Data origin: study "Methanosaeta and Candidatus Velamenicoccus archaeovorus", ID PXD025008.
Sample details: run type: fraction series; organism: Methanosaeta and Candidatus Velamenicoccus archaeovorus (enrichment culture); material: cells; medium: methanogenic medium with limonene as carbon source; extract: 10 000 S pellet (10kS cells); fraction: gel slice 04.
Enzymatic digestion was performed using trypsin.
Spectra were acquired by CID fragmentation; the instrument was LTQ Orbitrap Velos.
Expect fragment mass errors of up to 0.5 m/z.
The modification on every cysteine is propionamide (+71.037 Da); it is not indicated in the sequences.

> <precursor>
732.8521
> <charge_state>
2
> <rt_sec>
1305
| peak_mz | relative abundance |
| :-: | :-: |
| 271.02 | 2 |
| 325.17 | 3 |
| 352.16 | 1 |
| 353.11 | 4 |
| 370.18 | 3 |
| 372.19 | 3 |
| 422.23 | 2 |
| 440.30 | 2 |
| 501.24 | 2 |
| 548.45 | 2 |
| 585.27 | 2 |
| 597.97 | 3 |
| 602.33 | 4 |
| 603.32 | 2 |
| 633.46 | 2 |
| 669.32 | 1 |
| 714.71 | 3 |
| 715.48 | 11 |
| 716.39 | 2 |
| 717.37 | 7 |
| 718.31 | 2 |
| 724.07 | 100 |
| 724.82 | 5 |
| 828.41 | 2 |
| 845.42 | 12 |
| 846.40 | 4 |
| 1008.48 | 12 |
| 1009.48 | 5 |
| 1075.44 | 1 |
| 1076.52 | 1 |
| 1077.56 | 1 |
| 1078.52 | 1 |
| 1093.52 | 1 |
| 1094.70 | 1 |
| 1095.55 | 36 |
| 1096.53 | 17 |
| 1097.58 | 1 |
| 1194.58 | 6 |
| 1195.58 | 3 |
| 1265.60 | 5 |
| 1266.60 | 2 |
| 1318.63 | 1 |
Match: QAAVSYQDTEGPAK
Chance of being right: 0.99
Elemental formula: C62H97N17O24
Calculated monoisotopic mass: 1463.6892 Da
Precursor mass error: +0.3 ppm
Matched intensity: 83%
Observed mass: 1463.690 Da
Order not shown by the fragments: Q1-A2, D8-T9, G11-K14
Peak assignments:
372.19  y4
501.24  y5 +E
717.37  y7 +DT
845.42  y8 +Q
1008.48  y9 +Y
1095.55  y10 +S
1194.58  y11 +V
597.97  y11²⁺
1265.60  y12 +A
633.46  y12²⁺
370.18  b4
1093.52  b10
585.27  y6-NH3
352.16  b4-H2O
353.11  b4-NH3
440.30  b5-NH3
1075.44  b10-H2O
724.07  precursor-H2O²⁺
718.31  y7 M+1
1009.48  y9 M+1
1094.70  b10 M+1
1096.53  y10 M+1
1195.58  y11 M+1
1266.60  y12 M+1